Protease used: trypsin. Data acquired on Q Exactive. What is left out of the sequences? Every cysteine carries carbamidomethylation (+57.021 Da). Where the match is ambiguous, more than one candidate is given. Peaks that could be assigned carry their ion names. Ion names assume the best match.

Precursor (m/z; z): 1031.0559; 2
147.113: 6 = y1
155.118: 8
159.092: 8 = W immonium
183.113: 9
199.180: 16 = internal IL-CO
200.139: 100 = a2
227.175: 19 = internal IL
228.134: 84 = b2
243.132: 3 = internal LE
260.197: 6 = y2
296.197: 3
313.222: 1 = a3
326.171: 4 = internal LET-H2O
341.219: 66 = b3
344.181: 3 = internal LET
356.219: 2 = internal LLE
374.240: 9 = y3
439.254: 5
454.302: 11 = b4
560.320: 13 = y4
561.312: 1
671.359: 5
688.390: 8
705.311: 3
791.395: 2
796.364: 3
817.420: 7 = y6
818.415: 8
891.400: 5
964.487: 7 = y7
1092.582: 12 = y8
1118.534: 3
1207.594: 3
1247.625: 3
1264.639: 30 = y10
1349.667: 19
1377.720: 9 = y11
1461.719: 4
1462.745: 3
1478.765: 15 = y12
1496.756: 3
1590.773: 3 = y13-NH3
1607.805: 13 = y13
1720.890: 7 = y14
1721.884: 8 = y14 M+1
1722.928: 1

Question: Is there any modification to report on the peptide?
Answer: No modification to report.

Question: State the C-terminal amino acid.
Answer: Lysine, K.

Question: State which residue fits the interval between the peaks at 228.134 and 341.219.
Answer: Gap: 113.085 | Match: leucine or isoleucine (L/I) | Residue mass: 113.084

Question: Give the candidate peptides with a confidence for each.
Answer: NILLETIGDKFEQWNLK
Confidence in the match: confident
Also possible: -